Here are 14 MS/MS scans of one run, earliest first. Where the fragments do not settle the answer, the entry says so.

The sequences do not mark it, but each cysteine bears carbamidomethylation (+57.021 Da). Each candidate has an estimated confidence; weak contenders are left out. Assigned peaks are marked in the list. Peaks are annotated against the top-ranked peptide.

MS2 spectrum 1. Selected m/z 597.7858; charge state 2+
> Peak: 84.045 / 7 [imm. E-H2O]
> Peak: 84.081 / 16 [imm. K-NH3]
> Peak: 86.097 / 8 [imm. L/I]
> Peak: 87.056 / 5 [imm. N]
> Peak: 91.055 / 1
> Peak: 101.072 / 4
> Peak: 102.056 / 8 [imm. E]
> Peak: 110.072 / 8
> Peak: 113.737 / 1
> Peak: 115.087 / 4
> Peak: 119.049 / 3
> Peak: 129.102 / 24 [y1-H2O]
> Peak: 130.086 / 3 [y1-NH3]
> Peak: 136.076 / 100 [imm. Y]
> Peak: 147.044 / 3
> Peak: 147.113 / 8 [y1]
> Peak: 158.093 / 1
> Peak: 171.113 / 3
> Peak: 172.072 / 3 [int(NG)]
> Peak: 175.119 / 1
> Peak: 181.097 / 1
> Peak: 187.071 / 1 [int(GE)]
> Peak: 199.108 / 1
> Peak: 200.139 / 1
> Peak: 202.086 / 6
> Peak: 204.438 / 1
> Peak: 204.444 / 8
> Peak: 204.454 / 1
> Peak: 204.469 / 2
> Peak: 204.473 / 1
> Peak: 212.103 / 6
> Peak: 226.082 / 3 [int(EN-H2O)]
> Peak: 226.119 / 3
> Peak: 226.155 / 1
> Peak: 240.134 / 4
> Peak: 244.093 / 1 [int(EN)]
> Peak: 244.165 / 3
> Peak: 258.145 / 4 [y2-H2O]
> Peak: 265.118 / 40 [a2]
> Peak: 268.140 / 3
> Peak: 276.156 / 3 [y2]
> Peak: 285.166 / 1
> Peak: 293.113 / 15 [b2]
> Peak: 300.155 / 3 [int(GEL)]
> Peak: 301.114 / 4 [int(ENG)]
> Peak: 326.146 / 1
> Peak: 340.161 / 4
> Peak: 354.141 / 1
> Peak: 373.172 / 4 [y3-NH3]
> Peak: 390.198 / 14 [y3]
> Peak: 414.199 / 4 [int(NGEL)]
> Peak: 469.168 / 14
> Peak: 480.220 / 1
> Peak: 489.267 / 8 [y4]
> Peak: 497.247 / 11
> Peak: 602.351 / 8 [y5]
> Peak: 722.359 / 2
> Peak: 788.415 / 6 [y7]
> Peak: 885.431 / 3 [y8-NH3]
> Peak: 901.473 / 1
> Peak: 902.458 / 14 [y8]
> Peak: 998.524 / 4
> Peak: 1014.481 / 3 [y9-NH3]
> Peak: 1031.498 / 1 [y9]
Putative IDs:
1) YENGELVNEK - 0.99
Order not fixed by the main ion series: G4-E5

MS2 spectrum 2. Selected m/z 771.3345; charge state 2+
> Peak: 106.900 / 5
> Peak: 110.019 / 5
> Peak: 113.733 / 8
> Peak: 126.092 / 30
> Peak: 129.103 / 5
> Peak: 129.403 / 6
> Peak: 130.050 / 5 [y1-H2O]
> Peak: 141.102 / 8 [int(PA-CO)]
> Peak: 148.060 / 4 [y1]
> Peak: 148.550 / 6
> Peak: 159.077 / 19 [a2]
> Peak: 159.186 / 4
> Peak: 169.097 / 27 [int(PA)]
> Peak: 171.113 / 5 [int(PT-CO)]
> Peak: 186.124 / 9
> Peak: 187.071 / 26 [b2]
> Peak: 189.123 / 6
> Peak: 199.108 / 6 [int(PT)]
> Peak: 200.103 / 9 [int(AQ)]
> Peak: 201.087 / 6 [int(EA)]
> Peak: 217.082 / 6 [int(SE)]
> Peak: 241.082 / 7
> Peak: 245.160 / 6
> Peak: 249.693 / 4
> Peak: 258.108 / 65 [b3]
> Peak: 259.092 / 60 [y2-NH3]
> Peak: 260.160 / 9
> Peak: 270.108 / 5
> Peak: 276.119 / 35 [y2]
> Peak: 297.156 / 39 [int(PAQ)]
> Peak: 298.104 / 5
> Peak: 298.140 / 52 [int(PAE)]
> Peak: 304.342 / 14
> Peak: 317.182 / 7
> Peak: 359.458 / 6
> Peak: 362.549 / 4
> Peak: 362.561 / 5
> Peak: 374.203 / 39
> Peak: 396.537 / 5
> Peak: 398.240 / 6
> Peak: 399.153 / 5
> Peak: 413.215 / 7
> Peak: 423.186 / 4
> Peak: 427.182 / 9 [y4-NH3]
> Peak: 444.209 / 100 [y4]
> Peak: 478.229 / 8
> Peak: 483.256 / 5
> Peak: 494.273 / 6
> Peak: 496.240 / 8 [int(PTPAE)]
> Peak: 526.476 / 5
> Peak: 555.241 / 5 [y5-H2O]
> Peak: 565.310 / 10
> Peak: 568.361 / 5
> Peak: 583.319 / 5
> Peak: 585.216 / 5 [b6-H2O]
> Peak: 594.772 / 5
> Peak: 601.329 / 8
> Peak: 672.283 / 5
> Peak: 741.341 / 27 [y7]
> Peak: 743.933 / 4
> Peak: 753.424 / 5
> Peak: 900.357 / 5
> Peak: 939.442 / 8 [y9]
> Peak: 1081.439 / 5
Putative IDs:
1) GEASEEPTPAEPAQE - 0.99
Order not fixed by the main ion series: G1-E2, S4-E6, P7-T8, P9-E11, P12-A13

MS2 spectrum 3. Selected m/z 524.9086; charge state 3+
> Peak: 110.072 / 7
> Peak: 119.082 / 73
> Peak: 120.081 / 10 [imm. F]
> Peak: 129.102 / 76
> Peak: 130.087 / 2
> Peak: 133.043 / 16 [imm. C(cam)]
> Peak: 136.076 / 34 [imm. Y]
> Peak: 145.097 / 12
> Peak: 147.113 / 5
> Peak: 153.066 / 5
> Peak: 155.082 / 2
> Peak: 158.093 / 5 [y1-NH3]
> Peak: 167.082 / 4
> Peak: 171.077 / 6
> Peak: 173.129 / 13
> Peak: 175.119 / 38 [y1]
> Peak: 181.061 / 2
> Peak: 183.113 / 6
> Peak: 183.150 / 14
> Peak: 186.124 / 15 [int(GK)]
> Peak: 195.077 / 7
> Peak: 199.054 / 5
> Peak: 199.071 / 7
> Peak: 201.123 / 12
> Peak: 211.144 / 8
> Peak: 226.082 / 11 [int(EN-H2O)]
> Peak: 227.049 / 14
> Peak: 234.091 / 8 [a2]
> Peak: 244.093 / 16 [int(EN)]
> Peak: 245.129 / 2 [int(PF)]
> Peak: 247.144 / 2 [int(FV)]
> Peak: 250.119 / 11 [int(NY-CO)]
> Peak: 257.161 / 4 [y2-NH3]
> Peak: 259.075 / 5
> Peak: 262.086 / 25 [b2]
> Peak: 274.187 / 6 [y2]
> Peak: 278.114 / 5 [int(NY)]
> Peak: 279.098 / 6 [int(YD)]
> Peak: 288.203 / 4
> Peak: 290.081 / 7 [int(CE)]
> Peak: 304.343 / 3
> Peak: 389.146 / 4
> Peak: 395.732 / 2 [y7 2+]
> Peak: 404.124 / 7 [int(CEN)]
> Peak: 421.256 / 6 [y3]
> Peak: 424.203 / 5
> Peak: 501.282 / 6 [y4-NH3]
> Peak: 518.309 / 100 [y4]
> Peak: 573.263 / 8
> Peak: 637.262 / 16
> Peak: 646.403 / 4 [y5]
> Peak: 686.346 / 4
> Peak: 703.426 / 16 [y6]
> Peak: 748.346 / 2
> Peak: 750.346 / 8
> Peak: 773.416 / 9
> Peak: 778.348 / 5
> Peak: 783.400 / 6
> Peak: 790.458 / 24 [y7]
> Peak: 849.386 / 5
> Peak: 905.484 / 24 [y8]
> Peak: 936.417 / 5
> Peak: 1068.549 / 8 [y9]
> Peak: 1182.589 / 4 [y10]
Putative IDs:
1) TCENYDSGKPFVR - 0.99
Order not fixed by the main ion series: T1-C2

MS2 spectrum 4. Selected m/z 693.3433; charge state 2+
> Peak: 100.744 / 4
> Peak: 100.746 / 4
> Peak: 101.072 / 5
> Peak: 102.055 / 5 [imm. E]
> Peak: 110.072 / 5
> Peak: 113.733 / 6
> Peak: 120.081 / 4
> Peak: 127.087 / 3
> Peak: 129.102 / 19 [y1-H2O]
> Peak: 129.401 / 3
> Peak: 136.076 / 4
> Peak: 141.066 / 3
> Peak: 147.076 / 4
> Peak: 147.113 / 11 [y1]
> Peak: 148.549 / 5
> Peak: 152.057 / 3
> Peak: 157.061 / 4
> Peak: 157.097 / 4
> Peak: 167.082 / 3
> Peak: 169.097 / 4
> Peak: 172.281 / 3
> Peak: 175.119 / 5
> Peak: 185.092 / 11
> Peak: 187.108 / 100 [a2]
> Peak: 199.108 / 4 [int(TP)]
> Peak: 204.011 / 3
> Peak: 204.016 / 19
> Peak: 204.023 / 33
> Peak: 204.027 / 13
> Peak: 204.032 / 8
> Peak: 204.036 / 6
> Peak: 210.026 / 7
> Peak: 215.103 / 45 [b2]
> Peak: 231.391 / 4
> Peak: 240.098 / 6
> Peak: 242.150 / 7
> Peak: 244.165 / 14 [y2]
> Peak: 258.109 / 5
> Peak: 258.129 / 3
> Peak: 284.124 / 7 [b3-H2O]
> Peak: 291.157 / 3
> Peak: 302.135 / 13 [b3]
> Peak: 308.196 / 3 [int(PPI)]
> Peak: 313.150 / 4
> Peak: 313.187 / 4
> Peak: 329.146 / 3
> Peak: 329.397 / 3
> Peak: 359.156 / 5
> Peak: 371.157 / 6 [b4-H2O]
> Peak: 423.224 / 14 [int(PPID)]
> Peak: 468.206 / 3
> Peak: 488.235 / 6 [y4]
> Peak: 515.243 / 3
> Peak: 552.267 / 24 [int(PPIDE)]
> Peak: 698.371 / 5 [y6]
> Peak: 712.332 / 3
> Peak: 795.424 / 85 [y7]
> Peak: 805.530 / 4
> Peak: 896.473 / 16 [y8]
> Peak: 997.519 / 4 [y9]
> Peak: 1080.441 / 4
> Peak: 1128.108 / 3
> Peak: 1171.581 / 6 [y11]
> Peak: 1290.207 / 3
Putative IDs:
1) DVSSTTPPIDEPK - 0.99
Order not fixed by the main ion series: D1-V2, P8-I9, D10-E11

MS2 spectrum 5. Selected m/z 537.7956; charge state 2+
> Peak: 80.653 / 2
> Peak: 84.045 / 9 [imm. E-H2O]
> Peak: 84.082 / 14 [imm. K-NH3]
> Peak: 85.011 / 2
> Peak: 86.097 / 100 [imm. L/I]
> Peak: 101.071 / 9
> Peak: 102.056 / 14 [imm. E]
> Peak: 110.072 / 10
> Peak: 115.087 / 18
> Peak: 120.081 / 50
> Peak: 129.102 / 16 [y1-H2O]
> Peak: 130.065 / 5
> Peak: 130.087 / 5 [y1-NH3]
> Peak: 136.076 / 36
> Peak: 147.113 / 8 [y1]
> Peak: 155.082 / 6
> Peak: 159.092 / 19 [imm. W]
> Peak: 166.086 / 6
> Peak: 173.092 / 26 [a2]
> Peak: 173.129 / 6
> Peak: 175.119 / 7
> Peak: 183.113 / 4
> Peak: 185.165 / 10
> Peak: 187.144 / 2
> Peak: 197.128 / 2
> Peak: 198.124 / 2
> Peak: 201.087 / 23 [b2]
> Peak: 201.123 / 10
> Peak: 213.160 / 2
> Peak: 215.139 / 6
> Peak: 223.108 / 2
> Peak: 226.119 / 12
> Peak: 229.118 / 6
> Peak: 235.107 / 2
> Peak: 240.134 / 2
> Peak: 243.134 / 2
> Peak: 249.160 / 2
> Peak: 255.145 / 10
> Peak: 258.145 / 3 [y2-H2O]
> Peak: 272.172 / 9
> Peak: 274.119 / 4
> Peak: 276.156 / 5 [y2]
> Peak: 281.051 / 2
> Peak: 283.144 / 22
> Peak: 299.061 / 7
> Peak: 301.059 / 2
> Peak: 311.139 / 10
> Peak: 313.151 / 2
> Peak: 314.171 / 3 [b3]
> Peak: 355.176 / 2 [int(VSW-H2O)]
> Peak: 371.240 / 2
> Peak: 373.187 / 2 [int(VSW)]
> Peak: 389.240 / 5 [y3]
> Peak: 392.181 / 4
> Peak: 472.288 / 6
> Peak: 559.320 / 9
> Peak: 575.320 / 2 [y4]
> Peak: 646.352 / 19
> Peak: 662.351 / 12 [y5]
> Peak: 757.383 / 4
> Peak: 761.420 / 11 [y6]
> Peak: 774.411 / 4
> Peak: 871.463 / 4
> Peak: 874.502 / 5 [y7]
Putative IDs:
1) AEIVSWLEK - 0.99
Order not fixed by the main ion series: A1-E2

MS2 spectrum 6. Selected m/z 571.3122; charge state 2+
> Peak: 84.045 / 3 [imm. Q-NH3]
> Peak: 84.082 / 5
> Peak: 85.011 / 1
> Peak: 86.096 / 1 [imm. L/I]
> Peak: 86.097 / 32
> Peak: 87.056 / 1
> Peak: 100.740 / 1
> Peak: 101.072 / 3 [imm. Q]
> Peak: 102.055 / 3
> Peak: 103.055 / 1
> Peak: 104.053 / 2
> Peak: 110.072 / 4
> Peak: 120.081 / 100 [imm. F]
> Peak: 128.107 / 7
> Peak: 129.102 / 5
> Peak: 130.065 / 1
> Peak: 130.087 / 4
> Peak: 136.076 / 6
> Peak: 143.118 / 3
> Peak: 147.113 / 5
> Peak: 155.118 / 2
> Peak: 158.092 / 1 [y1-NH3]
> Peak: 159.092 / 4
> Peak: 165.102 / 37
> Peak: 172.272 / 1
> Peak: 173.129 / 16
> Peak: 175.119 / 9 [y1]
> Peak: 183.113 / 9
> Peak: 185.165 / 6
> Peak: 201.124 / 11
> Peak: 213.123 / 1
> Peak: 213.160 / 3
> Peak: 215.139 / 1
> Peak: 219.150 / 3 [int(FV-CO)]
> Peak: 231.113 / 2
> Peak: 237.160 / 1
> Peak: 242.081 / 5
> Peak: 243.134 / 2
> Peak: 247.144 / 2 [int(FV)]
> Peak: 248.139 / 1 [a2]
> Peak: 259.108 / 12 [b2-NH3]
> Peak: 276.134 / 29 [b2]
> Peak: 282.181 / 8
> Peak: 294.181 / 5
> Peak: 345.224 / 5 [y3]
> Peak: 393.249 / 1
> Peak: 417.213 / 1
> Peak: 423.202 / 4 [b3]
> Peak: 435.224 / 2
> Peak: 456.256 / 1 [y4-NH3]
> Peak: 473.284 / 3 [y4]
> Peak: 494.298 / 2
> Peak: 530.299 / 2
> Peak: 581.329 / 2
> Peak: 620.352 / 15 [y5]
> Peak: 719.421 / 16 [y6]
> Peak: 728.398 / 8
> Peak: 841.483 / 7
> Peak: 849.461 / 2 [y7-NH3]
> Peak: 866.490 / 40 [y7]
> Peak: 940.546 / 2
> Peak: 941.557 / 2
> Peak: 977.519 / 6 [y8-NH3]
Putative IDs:
1) FQFVFQGIR - 0.99
Order not fixed by the main ion series: F1-Q2, G7-I8

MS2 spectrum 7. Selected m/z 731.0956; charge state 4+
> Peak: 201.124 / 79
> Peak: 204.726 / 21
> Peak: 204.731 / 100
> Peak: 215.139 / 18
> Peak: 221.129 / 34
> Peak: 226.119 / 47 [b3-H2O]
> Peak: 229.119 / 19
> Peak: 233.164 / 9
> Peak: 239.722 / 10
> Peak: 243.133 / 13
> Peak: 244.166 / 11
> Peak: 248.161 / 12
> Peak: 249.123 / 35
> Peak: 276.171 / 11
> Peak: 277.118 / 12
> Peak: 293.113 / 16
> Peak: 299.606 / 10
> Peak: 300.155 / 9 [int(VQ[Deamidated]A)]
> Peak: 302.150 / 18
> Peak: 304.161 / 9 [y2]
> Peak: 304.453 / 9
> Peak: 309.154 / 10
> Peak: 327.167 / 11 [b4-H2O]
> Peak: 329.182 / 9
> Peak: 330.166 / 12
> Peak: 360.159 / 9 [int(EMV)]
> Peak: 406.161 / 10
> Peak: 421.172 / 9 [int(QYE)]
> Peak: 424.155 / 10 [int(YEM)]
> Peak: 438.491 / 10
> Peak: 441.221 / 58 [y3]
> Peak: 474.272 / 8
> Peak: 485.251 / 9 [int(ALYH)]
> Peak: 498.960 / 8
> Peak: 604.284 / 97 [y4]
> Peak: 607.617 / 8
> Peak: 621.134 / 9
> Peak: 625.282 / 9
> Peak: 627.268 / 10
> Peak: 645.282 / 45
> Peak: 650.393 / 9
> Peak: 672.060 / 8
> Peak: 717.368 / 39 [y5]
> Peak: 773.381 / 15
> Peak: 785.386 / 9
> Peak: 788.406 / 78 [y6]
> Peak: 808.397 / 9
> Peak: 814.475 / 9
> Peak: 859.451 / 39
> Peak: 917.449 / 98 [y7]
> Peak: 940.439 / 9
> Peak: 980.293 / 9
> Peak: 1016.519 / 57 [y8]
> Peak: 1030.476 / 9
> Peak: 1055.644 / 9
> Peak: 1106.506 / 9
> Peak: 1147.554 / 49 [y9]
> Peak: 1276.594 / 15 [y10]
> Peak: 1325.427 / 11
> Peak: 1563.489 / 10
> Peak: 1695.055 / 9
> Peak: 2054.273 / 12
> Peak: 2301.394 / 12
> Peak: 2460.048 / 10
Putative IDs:
1) ATATFFVSHQYTQYEMVQ[Deamidated]ALYHER - 0.90
Order not fixed by the main ion series: A1-Y14, E23-R24

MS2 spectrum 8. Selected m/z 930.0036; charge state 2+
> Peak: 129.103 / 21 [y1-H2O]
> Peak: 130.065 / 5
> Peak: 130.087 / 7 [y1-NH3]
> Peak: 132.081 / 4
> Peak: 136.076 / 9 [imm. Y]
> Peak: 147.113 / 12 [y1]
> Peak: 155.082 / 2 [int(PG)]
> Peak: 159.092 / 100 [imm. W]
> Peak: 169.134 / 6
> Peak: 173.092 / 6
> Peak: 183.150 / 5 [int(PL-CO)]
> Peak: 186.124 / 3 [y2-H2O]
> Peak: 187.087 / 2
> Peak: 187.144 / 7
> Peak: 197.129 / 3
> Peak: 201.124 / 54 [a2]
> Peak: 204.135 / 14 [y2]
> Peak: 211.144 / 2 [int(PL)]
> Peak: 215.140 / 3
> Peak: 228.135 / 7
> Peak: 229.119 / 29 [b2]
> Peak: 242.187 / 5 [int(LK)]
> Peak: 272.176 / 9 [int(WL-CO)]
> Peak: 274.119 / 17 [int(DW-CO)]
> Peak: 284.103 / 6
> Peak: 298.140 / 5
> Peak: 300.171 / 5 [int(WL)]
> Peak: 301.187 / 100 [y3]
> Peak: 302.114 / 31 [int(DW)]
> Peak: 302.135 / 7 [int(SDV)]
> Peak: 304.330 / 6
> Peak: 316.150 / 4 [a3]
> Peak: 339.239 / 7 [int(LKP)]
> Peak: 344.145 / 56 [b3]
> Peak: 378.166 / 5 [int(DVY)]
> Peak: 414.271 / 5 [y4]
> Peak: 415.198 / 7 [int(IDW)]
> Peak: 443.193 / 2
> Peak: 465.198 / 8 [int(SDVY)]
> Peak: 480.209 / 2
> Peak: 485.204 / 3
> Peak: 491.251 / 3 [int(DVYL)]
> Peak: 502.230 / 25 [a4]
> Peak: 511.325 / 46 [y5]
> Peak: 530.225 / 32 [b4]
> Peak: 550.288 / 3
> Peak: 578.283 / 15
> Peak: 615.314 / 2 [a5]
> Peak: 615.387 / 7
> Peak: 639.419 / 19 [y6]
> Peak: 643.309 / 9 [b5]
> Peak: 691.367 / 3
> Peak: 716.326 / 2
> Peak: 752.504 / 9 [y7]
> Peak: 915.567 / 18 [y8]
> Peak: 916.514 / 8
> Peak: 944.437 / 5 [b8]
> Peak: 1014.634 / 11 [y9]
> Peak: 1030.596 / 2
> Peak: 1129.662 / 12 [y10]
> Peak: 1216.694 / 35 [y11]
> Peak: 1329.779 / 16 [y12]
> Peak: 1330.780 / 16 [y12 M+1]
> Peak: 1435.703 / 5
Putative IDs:
1) DIDWLSDVYLKPLPGK - 0.75
2) something unlisted - 0.25

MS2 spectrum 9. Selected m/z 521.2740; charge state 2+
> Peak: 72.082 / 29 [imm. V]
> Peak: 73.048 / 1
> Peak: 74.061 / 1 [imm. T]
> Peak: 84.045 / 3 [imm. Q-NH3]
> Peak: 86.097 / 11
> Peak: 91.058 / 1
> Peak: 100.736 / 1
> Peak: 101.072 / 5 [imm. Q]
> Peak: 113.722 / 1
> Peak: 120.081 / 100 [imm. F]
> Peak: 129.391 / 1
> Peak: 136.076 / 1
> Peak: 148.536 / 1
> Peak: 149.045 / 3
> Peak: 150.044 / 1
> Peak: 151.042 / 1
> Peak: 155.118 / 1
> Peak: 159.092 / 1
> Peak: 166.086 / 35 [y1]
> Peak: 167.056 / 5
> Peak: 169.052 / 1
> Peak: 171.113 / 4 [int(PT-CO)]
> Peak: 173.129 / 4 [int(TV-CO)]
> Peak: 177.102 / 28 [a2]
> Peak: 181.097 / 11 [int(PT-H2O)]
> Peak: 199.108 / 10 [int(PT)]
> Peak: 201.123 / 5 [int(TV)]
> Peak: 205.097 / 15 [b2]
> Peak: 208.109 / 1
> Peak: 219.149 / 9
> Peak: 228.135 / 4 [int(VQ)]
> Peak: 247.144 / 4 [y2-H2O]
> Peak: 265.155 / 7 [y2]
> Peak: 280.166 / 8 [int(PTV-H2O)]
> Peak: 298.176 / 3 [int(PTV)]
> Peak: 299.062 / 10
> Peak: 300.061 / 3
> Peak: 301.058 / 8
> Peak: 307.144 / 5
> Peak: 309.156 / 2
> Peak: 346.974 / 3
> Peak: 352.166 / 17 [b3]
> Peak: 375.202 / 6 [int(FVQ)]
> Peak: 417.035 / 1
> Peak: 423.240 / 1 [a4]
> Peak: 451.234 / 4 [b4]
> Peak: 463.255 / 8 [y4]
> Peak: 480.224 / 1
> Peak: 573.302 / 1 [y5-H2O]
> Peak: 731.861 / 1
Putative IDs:
1) GFFVQPTVF - 0.99
Order not fixed by the main ion series: G1-F2, P6-T7

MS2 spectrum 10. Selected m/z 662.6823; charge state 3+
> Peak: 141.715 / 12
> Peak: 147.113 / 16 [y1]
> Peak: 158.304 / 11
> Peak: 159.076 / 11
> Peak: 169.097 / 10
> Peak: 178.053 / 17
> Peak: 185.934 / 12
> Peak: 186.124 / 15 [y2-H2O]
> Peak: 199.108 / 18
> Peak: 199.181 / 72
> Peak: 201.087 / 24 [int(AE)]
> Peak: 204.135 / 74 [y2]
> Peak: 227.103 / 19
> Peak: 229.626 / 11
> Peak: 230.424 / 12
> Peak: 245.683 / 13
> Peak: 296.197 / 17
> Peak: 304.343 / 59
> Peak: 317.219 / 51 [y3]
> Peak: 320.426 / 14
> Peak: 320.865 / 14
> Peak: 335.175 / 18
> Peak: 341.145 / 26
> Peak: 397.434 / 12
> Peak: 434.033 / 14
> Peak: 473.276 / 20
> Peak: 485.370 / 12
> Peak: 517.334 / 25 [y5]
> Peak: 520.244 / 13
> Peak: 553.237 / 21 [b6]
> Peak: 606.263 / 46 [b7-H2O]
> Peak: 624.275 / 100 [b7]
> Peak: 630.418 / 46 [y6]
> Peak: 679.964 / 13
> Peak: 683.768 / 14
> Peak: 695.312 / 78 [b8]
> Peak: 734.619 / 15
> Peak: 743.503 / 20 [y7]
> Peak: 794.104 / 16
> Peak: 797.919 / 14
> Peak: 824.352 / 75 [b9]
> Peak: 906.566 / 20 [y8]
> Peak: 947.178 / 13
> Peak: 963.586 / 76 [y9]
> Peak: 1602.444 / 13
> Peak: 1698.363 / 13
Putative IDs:
1) DHGATAAAEAQGYLLSILGK - 0.75
2) something unlisted - 0.25

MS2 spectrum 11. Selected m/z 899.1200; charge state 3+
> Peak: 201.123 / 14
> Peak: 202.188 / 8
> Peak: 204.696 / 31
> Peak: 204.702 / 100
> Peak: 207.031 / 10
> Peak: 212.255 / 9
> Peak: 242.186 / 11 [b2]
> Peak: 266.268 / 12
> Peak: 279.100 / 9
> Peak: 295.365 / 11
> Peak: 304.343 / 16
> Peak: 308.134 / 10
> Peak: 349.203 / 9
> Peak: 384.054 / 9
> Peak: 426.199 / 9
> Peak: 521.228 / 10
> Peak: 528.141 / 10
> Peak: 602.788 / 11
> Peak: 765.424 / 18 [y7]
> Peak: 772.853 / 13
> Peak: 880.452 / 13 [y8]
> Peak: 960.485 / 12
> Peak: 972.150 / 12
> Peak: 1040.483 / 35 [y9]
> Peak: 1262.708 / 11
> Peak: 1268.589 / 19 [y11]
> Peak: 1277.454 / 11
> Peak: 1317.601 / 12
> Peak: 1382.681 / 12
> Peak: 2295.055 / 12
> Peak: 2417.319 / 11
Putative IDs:
1) IKPEGVGEVQEFIDICDYAVGLSR via the M+1 peak - 0.60
2) something unlisted - 0.40

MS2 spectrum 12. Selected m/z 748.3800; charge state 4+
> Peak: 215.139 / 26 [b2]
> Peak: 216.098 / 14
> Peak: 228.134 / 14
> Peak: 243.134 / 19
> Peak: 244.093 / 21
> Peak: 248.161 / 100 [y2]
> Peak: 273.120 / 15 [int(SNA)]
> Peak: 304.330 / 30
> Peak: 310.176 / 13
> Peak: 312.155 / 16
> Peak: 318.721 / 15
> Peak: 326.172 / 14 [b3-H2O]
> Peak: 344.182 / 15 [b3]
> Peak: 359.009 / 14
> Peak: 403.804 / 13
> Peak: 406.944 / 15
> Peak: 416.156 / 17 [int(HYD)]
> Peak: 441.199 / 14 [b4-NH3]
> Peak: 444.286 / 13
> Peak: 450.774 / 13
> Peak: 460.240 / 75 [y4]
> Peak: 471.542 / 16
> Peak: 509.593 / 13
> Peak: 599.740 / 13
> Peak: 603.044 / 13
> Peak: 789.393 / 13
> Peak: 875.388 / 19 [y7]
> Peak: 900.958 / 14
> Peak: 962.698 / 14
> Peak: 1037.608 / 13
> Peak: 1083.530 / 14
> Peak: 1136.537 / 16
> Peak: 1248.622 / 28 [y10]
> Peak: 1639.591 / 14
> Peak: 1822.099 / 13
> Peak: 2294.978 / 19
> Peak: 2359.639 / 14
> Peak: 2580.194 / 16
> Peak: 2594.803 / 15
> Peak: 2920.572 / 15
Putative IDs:
1) TLENLALEEIDQSNAVLFIHYDPDTK via the M+2 peak - 0.60
2) something unlisted - 0.40

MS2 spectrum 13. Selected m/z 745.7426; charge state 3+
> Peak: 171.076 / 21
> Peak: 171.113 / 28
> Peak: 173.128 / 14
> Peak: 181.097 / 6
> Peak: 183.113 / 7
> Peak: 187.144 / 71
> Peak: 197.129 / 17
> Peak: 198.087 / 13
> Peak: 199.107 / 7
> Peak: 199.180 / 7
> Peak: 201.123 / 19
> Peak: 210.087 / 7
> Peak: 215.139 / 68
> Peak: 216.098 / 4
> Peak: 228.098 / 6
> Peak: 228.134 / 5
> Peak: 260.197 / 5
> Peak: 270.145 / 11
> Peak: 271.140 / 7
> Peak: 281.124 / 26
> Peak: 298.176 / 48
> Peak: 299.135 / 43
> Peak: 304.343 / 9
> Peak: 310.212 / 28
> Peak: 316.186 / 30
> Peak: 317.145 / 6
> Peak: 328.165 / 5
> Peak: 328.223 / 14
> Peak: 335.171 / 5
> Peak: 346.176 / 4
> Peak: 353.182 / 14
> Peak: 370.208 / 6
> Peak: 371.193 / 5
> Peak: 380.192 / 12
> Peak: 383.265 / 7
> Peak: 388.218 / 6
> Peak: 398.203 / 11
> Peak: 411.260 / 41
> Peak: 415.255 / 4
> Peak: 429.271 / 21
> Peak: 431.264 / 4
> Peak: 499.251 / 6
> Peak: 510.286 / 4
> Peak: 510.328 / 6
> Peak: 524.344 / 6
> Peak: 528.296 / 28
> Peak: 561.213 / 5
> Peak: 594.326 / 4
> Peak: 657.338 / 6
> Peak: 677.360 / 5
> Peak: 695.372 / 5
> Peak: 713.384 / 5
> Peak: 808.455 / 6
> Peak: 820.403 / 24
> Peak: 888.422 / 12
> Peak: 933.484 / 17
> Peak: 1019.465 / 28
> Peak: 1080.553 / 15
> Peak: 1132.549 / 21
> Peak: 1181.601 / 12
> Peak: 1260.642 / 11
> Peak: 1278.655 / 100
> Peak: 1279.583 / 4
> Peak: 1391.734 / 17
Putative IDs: unknown

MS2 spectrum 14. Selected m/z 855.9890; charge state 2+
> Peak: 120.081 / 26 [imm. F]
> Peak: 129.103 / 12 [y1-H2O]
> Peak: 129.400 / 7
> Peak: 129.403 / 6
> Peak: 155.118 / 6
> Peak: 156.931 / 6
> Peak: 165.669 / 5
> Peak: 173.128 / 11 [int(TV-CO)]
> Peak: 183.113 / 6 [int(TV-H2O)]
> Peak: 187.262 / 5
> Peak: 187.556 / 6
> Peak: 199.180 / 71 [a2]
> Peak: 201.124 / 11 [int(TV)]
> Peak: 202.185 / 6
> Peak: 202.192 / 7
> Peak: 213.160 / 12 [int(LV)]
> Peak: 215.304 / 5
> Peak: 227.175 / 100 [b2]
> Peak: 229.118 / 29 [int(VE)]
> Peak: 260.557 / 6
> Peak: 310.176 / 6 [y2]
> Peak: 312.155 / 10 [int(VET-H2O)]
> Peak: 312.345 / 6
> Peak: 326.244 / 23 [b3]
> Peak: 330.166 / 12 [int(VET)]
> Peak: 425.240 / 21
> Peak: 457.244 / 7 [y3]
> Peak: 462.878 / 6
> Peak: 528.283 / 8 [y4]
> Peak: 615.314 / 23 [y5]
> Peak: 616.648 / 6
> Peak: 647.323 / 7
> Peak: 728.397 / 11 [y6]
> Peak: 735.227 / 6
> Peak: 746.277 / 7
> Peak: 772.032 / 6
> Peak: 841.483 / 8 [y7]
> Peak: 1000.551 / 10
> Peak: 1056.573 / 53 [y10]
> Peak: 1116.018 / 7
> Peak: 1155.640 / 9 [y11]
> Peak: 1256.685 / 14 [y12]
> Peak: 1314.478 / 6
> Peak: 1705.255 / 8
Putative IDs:
1) LLVETVGSALISAFYK - 0.75
2) something unlisted - 0.25

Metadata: The protease here was trypsin. Mass spectrometer: Q Exactive.